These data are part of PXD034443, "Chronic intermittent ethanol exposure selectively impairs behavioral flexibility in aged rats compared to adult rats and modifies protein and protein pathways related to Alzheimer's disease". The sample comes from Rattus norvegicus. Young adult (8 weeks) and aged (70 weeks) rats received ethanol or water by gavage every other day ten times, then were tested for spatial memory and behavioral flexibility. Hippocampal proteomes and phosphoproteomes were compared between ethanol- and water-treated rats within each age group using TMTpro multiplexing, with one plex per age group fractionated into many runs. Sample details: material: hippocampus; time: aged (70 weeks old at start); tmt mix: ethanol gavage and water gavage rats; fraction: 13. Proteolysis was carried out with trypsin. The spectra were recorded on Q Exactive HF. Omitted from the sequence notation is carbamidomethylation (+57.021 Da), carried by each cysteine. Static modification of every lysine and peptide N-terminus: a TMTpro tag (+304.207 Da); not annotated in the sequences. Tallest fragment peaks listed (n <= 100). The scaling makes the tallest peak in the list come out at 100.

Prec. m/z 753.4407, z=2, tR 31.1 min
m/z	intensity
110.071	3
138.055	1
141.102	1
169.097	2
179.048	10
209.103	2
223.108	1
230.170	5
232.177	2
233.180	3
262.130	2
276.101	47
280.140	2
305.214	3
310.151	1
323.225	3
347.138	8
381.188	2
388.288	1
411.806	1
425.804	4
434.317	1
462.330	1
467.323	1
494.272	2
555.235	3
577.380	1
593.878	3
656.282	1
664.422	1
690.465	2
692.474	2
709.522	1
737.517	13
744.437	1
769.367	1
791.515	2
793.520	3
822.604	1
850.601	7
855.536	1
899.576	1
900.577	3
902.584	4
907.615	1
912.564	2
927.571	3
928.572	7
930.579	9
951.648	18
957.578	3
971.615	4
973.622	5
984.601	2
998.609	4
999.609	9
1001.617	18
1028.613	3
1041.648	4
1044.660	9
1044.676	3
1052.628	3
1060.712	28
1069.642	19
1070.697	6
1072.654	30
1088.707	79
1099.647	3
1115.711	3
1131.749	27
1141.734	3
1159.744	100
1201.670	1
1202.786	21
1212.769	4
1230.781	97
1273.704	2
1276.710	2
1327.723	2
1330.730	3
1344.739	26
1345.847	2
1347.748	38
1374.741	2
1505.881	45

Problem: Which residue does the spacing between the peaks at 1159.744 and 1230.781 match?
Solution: Subtraction gives 71.037, which matches the residue mass of alanine (A) (71.037).

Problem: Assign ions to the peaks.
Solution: 179.048: y1 +C, 276.101: y2 +P, 347.138: y3 +A, 555.235: y5 +HA, 656.282: y6 +T, 769.367: y7 +L, 737.517: b1 +K, 850.601: b2 +L, 951.648: b3 +T, 1088.707: b4 +H, 1159.744: b5 +A, 1230.781: b6 +A, 664.422: b7²⁺ +P, 1070.697: b4-H2O, 1141.734: b5-H2O, 1212.769: b6-H2O, 709.522: a1, 822.604: a2, 1060.712: a4, 1131.749: a5, 1202.786: a6, 744.437: parent-H2O²⁺, 1505.881: parent, 141.102: internal-AP-CO, 169.097: internal-AP, 209.103: internal-HA, 280.140: internal-HAA, 310.151: internal-THA, 381.188: internal-THAA, 110.071: immonium H, 305.214: whole tag

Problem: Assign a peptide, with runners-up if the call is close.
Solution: KLTHAAPC (firm)

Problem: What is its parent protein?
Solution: Glutaredoxin-3 (Glrx3, Q9JLZ1), residues 141 to 148.

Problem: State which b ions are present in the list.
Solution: b1, b2, b3, b4, b5, b6 and b7.

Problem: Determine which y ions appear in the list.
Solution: y1, y2, y3, y5, y6 and y7.